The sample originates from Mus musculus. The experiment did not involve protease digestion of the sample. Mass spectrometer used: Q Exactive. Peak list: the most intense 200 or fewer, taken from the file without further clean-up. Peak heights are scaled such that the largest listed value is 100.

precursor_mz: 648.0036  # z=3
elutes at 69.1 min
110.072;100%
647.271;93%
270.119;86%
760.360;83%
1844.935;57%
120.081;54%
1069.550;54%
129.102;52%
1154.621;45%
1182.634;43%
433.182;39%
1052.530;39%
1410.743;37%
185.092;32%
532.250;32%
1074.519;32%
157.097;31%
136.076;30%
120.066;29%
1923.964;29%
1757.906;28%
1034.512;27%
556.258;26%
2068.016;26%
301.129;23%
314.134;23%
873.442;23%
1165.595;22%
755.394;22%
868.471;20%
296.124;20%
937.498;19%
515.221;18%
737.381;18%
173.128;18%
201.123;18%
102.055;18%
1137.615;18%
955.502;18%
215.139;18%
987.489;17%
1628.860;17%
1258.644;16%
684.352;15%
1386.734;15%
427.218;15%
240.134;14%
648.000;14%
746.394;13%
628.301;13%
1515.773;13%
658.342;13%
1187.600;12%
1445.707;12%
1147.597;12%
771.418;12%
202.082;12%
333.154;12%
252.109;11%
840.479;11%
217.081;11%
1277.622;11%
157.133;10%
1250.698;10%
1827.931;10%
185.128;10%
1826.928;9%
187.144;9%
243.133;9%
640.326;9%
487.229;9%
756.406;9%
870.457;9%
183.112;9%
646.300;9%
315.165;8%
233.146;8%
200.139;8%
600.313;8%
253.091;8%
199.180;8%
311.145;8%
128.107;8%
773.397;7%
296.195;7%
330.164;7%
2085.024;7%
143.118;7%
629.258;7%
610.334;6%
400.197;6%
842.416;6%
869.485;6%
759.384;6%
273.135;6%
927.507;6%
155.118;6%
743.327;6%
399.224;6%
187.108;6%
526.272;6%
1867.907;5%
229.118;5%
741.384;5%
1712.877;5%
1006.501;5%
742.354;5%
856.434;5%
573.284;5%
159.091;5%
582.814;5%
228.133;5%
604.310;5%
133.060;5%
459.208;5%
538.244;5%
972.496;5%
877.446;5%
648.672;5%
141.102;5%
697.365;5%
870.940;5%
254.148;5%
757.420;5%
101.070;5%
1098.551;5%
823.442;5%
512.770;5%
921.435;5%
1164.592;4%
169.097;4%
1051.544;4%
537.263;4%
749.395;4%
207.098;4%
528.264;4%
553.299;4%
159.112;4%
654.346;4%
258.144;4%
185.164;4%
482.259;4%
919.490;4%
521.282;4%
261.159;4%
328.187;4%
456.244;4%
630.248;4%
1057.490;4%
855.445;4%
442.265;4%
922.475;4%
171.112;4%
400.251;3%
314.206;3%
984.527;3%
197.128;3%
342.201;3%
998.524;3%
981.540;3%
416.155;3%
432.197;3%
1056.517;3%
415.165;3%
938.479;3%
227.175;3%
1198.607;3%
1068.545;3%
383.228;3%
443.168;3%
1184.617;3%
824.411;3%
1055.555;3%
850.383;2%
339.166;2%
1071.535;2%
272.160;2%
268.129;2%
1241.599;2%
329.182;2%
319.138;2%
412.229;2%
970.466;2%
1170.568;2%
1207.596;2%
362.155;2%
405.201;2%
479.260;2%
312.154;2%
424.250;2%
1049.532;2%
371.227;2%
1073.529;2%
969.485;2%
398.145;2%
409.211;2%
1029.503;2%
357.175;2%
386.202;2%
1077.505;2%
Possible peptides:
1. PSELEKALSNLIDVYHN	99%
Molecular formula: C86H136N22O29 | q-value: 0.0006 | From protein: Protein S100-A8 (S100a8, P27005) | Protein positions: 2-18 | Species: Mus musculus | Measured neutral mass: 1940.989 Da | Order not fixed by the main ion series: I12-D13
Assigned peaks: 133.060 = y1, 270.119 = y2, 433.182 = y3, 532.250 = y4, 760.360 = y6, 873.442 = y7, 987.489 = y8, 1074.519 = y9, 1187.600 = y10, 1258.644 = y11, 1386.734 = y12, 1515.773 = y13, 1628.860 = y14, 1757.906 = y15, 1844.935 = y16, 185.092 = b2, 314.134 = b3, 427.218 = b4, 556.258 = b5, 684.352 = b6, 755.394 = b7, 868.471 = b8, 955.502 = b9, 1069.550 = b10, 1182.634 = b11, 1410.743 = b13, 252.109 = y2-H2O, 253.091 = y2-NH3, 416.155 = y3-NH3, 515.221 = y4-NH3, 630.248 = y5-NH3, 742.354 = y6-H2O, 743.327 = y6-NH3, 969.485 = y8-H2O, 970.466 = y8-NH3, 1056.517 = y9-H2O, 1057.490 = y9-NH3, 1170.568 = y10-NH3, 870.457 = y15-H2O^2, 870.940 = y15-NH3^2, 1826.928 = y16-H2O, 296.124 = b3-H2O, 409.211 = b4-H2O, 538.244 = b5-H2O, 737.381 = b7-H2O, 937.498 = b9-H2O, 938.479 = b9-NH3, 1051.544 = b10-H2O, 1052.530 = b10-NH3, 526.272 = b10-H2O^2, 582.814 = b11-H2O^2, 697.365 = b13-NH3^2, 157.097 = a2, 399.224 = a4, 528.264 = a5, 840.479 = a8, 927.507 = a9, 648.000 = parent^3, 157.133 = AL-CO internal, 173.128 = LS-CO internal, 183.112 = LS-H2O internal, 185.128 = AL internal, 199.180 = LI-CO internal, 200.139 = KA internal, 201.123 = LS internal, 202.082 = SN internal, 215.139 = EL-CO internal, 217.081 = SE internal, 227.175 = LI internal, 228.133 = NL internal, 229.118 = ID internal, 240.134 = EK-H2O internal, 243.133 = EL internal, 254.148 = ALS-H2O internal, 258.144 = EK internal, 272.160 = ALS internal, 273.135 = YH-CO internal, 301.129 = YH internal, 312.154 = SEL-H2O internal, 315.165 = LSN internal, 328.187 = IDV internal, 329.182 = EKA internal, 330.164 = SEL internal, 342.201 = LID internal, 371.227 = LEK internal, 386.202 = ALSN internal, 400.197 = VYH internal, 400.251 = KALS internal, 442.265 = LEKA internal, 456.244 = NLID internal, 459.208 = SELE internal, 102.055 = imm E, 110.072 = imm H, 136.076 = imm Y, 1827.931 = y16-H2O M+1